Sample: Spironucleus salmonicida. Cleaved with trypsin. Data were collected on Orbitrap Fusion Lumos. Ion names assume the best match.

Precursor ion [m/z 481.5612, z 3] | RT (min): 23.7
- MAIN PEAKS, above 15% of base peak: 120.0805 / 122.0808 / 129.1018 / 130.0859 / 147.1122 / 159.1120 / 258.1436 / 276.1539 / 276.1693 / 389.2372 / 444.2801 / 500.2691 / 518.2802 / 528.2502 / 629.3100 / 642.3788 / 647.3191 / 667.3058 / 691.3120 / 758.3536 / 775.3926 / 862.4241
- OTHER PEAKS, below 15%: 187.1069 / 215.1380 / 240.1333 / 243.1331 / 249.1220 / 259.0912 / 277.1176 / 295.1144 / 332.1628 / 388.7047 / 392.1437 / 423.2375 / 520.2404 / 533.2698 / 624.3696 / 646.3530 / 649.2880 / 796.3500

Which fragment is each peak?
y1 at 147.1122; y2 at 276.1539; y3 at 389.2372; y4 at 518.2802; y5 at 647.3191; b2 at 276.1693; b3 at 423.2375; b5 at 667.3058; b6 at 796.3500; y1-H2O at 129.1018; y1-NH3 at 130.0859; y2-H2O at 258.1436; y4-H2O at 500.2691; y5-H2O at 629.3100; y6-H2O at 758.3536; int(EL-CO) at 215.1380; int(EL) at 243.1331; int(FE-CO) at 249.1220; int(EE) at 259.0912; int(FE) at 277.1176; int(FED) at 392.1437; int(KFED) at 520.2404; F immonium at 120.0805

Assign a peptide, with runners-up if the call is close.
#1 FKFEDEEELEK | 99%

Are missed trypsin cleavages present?
Yes, 1: after K2.

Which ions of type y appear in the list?
y1, y2, y3, y4 and y5.

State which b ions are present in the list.
b2, b3, b5 and b6.